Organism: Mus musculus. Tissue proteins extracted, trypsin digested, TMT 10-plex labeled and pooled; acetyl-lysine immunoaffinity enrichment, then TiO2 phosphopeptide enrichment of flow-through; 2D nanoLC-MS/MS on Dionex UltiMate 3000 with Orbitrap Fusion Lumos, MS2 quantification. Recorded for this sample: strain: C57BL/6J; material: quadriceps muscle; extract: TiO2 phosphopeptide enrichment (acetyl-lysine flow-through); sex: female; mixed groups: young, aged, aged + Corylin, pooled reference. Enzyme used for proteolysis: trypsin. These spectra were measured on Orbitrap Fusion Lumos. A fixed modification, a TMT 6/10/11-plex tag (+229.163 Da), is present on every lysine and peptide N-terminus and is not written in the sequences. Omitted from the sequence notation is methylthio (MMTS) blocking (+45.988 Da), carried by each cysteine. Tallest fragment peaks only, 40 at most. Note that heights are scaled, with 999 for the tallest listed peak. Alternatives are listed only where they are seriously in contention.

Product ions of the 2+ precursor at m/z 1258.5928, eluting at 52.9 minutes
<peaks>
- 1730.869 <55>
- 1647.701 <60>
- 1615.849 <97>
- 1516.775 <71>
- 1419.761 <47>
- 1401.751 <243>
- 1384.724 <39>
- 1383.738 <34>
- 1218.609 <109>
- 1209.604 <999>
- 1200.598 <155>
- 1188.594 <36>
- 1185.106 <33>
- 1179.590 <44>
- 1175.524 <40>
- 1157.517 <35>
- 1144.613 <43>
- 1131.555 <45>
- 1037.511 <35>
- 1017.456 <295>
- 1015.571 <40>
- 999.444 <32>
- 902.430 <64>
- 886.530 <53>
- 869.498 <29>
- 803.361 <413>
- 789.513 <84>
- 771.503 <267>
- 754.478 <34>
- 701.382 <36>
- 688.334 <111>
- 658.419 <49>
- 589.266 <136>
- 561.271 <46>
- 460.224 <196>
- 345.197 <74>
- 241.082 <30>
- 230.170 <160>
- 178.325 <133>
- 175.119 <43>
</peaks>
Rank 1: DDEVDVDGTVEEDLGKS(ph)R
Conf.: 99%
Elemental formula: C95[13C]8H169N24[15N]2O44P | Explained intensity: 81% | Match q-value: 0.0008 | Peptide ends: one end was not made by the enzyme | Order not shown by the fragments: G8-T9, V10-D13, L14-S17
Peak assignments: {"175.119": "y1", "345.197": "b1", "460.224": "b2", "589.266": "b3", "688.334": "b4", "803.361": "b5", "902.430": "b6", "1017.456": "b7", "1175.524": "b9", "1647.701": "b13", "658.419": "y4-H3PO4", "771.503": "y5-H3PO4", "886.530": "y6-H3PO4", "1015.571": "y7-H3PO4", "1144.613": "y8-H3PO4", "1401.751": "y11-H3PO4", "701.382": "y11-H3PO4^2", "1516.775": "y12-H3PO4", "1615.849": "y13-H3PO4", "1730.869": "y14-H3PO4", "1037.511": "y17-H3PO4^2", "999.444": "b7-H2O", "1157.517": "b9-H2O", "561.271": "a3", "1209.604": "parent-H3PO4^2", "230.170": "cleaved tag"}